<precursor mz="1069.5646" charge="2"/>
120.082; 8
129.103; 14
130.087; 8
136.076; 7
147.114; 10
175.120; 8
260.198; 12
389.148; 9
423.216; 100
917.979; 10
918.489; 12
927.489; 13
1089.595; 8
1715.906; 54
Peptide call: VWHPNISSQSGAIC(+57.02)LDILK 0.60
Observed mass: 2137.115 Da
What each peak is: 129.103 -> y1-H2O+; 130.087 -> y1-NH3+; 147.114 -> y1+; 260.198 -> y2+; 389.148 -> internal C(+57.02)LD; 423.216 -> b3+; 917.979 -> y17-H2O++; 918.489 -> y17-H2O++ M+1; 1089.595 -> y10+; 1715.906 -> y16+

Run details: The sample was prepared from Arabidopsis thaliana. Sample details: strain: Col-0; genotype: wild type; material: seedlings (cotyledons); treatment: lincomycin; time: 6 days after sowing; extract: soluble protein fraction. The sample was digested using trypsin. For these measurements the instrument was Q Exactive.